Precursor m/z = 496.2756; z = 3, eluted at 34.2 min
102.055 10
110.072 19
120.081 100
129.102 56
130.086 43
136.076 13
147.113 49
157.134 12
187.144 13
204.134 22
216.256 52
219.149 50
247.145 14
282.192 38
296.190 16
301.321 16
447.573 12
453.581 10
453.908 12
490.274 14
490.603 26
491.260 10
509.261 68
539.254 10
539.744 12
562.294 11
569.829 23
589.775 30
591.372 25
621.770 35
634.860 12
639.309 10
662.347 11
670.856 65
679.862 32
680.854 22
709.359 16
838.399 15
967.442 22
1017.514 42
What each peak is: [(147.113, "y1"), (591.372, "b5"), (296.190, "b5^2+"), (569.829, "b9^2+"), (670.856, "b11^2+"), (129.102, "y1-H2O"), (130.086, "y1-NH3"), (219.149, "b4-NH3^2+"), (662.347, "b11-NH3^2+"), (157.134, "a2"), (490.274, "p-H2O^3+"), (490.603, "p-NH3^3+"), (110.072, "H immonium"), (136.076, "Y immonium")]
Best candidate: ALRLHLYRDSDK
Est. probability: 0.90
Mass error: -0.2 ppm | Intensity explained: 39% | Cleavages seen: 3 of 11 | Protein match: Ras/Rap GTPase-activating protein SynGAP (Syngap1, F6SEU4) | Location: 322-333 | Protein's organism: Mus musculus
Probable co-eluting peptide: FVM[Oxidation]QEEFSRDGK/3 at m/z 496.90, with y2 204.134, b2 247.145, y5 562.294, y6 709.359, y7 838.399, y8 967.442

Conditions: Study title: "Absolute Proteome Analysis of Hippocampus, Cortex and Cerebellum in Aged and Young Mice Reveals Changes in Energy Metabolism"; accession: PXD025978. Organism(s): Mus musculus. Sample details: strain: C57BL/10J; extract: SDS lysate, MED FASP LysC and trypsin digest. Protein digestion was performed with trypsin. Fragmentation by HCD; spectra measured on Q Exactive HF.